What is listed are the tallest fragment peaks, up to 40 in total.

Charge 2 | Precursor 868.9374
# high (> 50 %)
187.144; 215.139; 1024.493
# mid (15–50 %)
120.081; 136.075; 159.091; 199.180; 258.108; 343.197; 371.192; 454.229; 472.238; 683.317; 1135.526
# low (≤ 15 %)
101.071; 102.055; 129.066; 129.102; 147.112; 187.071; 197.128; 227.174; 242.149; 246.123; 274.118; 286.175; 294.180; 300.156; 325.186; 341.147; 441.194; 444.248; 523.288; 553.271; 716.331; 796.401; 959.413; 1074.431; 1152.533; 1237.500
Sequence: TLAGEIQPMLC[Carbamidomethyl]GTAFK - high
Monoisotopic mass: 1735.8637 Da; Bond coverage: 10 of 15; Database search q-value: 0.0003; Residues whose order the peaks leave open: T1-L2, I6-Q7, P8-M9, G12-A14
Labelled peaks: 1024.493 y9, 187.144 a2, 215.139 b2, 258.108 int. AGE, 1135.526 y10-NH3, 454.229 b5-H2O, 371.192 int. EIQ, 683.317 y6, 472.238 b5, 343.197 b4, 120.081 imm(F), 129.102 y1-H2O, 129.066 int. AG, 242.149 int. IQ, 286.175 b3, 147.112 y1, 101.071 imm(Q), 796.401 y7, 187.071 int. GE, 325.186 b4-H2O, 197.128 b2-H2O, 523.288 y5, 294.180 y2, 102.055 imm(E), 300.156 int. GEI

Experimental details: Digest: trypsin. Mass spectrometer: Q Exactive. Peaks come from MaxQuant's processed lists, in which most multiply charged fragments are given as 1+.